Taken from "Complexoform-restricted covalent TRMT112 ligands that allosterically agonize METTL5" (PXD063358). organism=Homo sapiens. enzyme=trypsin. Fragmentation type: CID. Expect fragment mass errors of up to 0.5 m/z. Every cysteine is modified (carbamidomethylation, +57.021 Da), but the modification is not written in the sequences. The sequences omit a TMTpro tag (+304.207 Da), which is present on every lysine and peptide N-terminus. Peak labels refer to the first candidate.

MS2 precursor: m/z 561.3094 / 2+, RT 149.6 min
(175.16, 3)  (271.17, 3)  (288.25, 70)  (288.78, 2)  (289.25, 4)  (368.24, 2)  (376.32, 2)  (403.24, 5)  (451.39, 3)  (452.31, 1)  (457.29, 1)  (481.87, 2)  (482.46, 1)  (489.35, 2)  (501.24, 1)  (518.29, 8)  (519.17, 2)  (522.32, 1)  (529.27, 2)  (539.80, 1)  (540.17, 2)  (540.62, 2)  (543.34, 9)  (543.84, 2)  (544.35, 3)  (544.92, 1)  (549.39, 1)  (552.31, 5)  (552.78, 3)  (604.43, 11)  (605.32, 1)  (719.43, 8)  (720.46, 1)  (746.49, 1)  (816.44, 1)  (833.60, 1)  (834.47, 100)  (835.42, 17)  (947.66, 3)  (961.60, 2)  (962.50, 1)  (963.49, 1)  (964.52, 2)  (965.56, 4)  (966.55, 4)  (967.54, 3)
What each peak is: b5 834.47, y2 288.25, b5 iso1 835.42, b3 604.43, y4 518.29, b4 719.43, prec-H2O(2+) 552.31, y3 403.24, y1 175.16, y2-NH3 271.17, b6 947.66, b2 489.35, y4 iso1 519.17, b3 iso1 605.32, b4 iso1 720.46
Rank 1: ALDDDIR - 0.99
Modifications: only the fixed ones
Theoretical neutral mass: 1120.6049 Da
Precursor error: -0.6 ppm
Share of listed intensity explained: 78%
Cleavages seen: 5 of 6
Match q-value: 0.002
Source protein: LIX1-like protein (LIX1L, Q8IVB5)
Order not fixed by the main ion series: A1-L2